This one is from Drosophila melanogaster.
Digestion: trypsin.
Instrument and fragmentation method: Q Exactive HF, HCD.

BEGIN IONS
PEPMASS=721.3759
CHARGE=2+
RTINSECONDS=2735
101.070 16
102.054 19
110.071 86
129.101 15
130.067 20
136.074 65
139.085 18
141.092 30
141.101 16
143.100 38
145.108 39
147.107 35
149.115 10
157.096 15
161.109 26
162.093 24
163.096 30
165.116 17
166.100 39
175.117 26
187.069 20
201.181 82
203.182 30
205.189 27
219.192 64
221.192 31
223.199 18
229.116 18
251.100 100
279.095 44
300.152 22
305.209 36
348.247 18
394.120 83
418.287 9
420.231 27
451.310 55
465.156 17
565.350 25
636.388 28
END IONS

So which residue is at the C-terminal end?
Lysine (K)

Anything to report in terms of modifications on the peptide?
Yes: an iTRAQ 8-plex tag on K10.

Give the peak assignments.
m/z 451.310: y1
m/z 565.350: y2
m/z 636.388: y3
m/z 279.095: b2
m/z 394.120: b3
m/z 465.156: b4
m/z 251.100: a2
m/z 300.152: int(DAL)
m/z 136.074: immonium Y
m/z 305.209: intact tag

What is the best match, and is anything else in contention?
{"DYDALDIANK(itraq8)": "99%"}

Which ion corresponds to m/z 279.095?
The signal at m/z 279.095 corresponds to b2, namely the first 2 residues (DY), charge 1+.

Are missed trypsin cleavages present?
There are none.

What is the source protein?
IP17216p (RpL23a, A1A6X4), residues 256 to 265.